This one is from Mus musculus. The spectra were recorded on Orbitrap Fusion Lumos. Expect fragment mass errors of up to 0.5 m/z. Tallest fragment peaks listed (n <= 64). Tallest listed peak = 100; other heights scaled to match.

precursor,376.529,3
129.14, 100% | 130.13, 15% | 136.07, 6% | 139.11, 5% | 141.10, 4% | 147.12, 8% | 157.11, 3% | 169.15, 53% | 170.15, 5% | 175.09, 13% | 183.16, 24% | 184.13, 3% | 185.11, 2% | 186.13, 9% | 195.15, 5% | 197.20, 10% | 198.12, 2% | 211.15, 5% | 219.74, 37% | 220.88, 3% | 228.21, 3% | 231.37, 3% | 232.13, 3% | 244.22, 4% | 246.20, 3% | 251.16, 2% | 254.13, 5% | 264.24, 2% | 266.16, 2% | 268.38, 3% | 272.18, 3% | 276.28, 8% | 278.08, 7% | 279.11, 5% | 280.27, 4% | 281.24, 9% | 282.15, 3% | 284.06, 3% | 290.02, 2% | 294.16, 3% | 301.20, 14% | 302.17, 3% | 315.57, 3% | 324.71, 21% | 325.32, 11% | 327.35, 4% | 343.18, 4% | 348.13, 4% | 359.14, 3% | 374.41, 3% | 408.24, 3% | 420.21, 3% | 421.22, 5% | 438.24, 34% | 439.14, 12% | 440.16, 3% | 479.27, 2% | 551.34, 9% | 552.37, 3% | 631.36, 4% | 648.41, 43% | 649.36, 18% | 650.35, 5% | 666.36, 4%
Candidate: GKPVPIHGS(+79.97)R
Match confidence: 0.99
Mods: phosphorylation on S9
Chemical formula: C46H79N16O15P
Source protein: 2',3'-cyclic-nucleotide 3'-phosphodiesterase (Cnp, P16330)
Position in protein: 400-409
Measured neutral mass: 1126.565 Da
Peaks accounted for: 169.15 -> b2-NH3, 175.09 -> y1, 186.13 -> b2, 219.74 -> y4-H3PO4++, 276.28 -> y5-H3PO4++, 301.20 -> y3-H3PO4, 324.71 -> y6-H3PO4++, 325.32 -> y5++, 438.24 -> y4-H3PO4, 439.14 -> y4-H3PO4 M+1, 479.27 -> b5, 551.34 -> y5-H3PO4, 552.37 -> y5-H3PO4 M+1, 648.41 -> y6-H3PO4